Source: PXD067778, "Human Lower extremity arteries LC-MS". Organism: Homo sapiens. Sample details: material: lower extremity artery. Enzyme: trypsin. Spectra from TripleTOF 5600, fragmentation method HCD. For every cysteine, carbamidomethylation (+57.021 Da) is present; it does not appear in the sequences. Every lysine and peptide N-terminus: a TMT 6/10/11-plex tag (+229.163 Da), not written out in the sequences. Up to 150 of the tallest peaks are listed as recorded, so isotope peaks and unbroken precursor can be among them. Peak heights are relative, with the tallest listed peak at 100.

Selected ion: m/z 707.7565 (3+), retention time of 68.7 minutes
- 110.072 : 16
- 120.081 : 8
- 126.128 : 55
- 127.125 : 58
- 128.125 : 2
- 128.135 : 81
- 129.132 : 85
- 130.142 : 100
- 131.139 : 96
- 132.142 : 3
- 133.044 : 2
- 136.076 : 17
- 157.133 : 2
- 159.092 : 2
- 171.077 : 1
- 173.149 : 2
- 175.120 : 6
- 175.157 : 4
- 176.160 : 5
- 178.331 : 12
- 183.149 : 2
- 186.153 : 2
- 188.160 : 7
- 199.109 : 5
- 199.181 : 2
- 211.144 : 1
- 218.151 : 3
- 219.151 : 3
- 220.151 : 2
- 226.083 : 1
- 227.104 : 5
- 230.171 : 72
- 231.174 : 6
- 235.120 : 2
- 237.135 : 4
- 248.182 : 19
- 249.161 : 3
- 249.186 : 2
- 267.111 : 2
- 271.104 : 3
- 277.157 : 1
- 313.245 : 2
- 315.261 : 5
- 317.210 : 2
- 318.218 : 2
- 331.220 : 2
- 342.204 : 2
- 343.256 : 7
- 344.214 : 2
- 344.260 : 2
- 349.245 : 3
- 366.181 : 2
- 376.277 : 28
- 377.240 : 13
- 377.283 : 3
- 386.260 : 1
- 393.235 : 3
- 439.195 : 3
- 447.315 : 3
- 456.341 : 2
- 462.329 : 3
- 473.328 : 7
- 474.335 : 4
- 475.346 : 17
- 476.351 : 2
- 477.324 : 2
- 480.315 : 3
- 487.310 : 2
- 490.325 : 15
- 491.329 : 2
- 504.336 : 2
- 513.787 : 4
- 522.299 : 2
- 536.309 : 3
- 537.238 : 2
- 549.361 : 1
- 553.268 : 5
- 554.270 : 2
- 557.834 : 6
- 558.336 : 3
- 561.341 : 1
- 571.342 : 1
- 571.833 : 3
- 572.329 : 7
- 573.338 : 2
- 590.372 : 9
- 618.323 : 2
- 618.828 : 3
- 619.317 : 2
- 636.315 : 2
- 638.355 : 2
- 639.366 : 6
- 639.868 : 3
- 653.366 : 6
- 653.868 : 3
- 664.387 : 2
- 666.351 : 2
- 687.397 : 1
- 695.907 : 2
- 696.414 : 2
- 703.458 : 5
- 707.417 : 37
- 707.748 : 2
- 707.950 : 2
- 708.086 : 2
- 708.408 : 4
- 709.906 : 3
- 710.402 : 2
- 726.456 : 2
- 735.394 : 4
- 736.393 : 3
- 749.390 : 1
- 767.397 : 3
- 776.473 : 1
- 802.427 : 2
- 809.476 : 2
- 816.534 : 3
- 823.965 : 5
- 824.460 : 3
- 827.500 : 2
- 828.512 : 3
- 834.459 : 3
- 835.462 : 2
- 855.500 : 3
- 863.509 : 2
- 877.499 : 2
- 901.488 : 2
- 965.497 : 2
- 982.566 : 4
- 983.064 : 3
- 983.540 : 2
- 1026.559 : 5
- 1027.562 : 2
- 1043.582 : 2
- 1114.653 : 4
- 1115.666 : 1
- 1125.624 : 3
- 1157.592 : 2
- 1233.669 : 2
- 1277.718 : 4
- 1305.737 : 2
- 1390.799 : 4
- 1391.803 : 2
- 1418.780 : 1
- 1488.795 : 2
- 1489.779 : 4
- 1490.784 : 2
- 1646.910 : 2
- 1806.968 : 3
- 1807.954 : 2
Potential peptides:
1) FIPRENGVYLIDVK: high
Modified residues: only the fixed ones
Formula: C94[13C]8H163N21[15N]2O25
Calculated mass: 2120.2400 Da
Backbone bonds with an ion: 9 of 13
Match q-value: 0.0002
Species: Homo sapiens
Observed mass: 2120.248 Da
Stretches of unproven order: P3-G7
What each peak is: 120.081 (imm(F)) | 126.128 (tag reporter) | 127.125 (tag reporter) | 128.125 (tag reporter) | 128.135 (tag reporter) | 129.132 (tag reporter) | 130.142 (tag reporter) | 131.139 (tag reporter) | 132.142 (tag reporter isotope) | 136.076 (imm(Y)) | 230.171 (intact tag) | 231.174 (intact tag isotope) | 342.204 (internal-LID) | 349.245 (a1) | 376.277 (y1) | 377.240 (b1) | 377.283 (y1 isotope) | 462.329 (a2) | 475.346 (y2) | 476.351 (y2 isotope) | 490.325 (b2) | 491.329 (b2 isotope) | 513.787 (b7-NH3^2) | 522.299 (b7^2) | 554.270 (internal-PRENG) | 571.833 (b8^2) | 590.372 (y3) | 653.366 (b9^2) | 653.868 (b9^2 isotope) | 703.458 (y4) | 709.906 (b10^2) | 710.402 (b10^2 isotope) | 726.456 (b4-NH3) | 816.534 (y5) | 823.965 (b12^2) | 824.460 (b12^2 isotope) | 855.500 (b5-NH3) | 1026.559 (b7-NH3) | 1027.562 (b7-NH3 isotope) | 1043.582 (b7) | 1125.624 (b8-NH3) | 1646.910 (b12)